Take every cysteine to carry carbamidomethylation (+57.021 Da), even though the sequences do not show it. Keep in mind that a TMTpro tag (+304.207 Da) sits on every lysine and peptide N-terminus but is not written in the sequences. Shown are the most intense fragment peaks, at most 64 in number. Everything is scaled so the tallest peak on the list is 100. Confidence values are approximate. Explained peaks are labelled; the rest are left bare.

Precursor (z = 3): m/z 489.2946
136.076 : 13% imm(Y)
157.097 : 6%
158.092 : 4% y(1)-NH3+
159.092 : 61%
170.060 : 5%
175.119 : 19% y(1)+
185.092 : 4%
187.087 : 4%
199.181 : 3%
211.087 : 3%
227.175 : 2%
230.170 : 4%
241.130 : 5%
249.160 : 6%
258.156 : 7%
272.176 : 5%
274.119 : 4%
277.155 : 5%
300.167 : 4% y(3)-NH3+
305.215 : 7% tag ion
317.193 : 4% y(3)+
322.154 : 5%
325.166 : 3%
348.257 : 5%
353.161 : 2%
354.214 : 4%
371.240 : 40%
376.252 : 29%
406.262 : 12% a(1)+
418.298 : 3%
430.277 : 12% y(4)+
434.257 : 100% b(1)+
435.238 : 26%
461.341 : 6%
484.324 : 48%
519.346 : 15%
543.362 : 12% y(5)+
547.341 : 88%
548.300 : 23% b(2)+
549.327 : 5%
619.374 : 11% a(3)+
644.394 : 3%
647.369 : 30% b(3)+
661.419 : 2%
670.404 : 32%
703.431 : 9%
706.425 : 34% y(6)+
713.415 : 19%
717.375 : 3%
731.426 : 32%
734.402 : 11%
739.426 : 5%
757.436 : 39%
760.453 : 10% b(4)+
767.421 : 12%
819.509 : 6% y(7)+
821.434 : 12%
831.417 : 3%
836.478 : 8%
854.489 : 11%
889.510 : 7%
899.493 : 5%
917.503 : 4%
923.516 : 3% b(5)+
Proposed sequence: ENVIYILAAR (99%)
Mods: only the fixed ones; Formula: C61[13C]7H113N15[15N]2O18; Error: -0.4 ppm; Matched intensity: 33%; Bond coverage: 8 of 9; Taxon: Rattus norvegicus; Order not shown by the fragments: none

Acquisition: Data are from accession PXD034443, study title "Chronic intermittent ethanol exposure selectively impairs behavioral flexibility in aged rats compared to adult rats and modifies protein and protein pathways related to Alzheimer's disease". Taxon: Rattus norvegicus. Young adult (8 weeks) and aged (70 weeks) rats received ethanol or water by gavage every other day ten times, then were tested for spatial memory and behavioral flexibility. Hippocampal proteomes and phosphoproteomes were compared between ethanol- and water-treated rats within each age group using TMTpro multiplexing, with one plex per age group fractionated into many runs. The sample: material: hippocampus; time: young adult (8 weeks old at start); tmt mix: ethanol gavage and water gavage rats; fraction: 12. Proteins were digested with trypsin. Measured on Q Exactive HF.